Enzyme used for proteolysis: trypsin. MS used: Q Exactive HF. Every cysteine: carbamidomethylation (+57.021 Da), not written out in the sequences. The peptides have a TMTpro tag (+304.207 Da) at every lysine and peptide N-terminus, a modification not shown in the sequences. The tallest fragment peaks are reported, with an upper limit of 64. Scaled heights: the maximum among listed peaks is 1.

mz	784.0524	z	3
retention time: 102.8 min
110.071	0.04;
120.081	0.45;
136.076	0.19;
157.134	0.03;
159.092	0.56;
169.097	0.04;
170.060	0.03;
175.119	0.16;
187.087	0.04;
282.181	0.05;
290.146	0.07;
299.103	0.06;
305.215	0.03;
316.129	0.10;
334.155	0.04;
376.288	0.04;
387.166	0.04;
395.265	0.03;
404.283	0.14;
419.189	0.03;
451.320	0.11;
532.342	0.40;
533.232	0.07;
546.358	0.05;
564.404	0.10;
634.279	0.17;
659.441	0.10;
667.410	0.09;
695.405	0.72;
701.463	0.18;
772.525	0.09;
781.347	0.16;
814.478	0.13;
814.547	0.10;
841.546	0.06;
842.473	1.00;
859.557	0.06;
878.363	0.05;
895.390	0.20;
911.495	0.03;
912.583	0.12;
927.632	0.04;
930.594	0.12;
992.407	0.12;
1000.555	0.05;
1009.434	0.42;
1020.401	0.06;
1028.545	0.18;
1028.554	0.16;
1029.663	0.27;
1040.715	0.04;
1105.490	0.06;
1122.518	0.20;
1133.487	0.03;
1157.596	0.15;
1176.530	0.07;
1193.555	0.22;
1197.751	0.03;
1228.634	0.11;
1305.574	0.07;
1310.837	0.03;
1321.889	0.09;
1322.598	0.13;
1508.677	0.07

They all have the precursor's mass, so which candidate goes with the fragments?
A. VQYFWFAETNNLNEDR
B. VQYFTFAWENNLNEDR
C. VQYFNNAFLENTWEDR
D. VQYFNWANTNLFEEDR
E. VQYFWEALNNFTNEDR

Candidate E, VQYFWEALNNFTNEDR. The matched b and y ions number 11 for A, 9 for B, 8 for C, 8 for D and 19 for E.

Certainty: 0.99
Ions assigned: 120.081 -> immonium F, 136.076 -> immonium Y, 159.092 -> immonium W, 175.119 -> y1, 290.146 -> y2, 305.215 -> tag ion, 316.129 -> int(WE), 334.155 -> int(FW), 376.288 -> a1, 387.166 -> int(WEA), 404.283 -> b1, 419.189 -> y3, 532.342 -> b2, 533.232 -> y4, 634.279 -> y5, 667.410 -> a3, 695.405 -> b3, 781.347 -> y6, 814.478 -> a4, 842.473 -> b4, 878.363 -> y7-NH3, 895.390 -> y7, 992.407 -> y8-NH3, 1000.555 -> a5, 1009.434 -> y8, 1028.554 -> b5, 1105.490 -> y9-NH3, 1122.518 -> y9, 1157.596 -> b6, 1176.530 -> y10-NH3, 1193.555 -> y10, 1228.634 -> b7, 1305.574 -> y11-NH3, 1322.598 -> y11, 1508.677 -> y12